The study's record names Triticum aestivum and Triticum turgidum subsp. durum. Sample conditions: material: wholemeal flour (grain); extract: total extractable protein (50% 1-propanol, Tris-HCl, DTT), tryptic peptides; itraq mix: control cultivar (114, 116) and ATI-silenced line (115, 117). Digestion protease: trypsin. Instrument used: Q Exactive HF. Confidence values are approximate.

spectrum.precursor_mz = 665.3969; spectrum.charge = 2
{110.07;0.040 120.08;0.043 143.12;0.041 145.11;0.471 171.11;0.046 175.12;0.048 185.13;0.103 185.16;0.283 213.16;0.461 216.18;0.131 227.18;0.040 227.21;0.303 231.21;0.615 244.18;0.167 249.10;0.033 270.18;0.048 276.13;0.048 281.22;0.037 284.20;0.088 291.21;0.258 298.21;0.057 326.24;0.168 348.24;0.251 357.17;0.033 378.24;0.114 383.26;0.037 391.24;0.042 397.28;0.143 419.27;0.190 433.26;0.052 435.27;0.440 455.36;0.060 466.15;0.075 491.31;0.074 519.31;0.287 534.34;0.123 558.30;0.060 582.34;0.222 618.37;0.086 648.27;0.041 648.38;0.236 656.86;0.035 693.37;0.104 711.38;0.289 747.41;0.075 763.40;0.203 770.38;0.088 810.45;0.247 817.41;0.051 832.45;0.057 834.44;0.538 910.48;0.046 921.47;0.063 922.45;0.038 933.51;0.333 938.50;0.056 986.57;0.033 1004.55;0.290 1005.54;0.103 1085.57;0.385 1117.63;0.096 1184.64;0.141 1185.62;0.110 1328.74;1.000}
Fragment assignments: y1 (291.21); y2 (378.24); y3 (435.27); y4 (534.34); y5 (648.38); y6 (763.40); y7 (834.44); y8 (933.51); y9 (1004.55); y10 (1117.63); b2 (213.16); b3 (326.24); b4 (397.28); y7-17 (817.41); a2 (185.16); int IAV (284.20); int LIA (298.21); int AVAD (357.17); intact tag (145.11)
First choice: VLIAVADNVGSK[+144.1021] - 0.99
Elemental formula: C56[13C]3H104N15[15N]O18
Intensity explained: 42%
Residues whose order the peaks leave open: V1-L2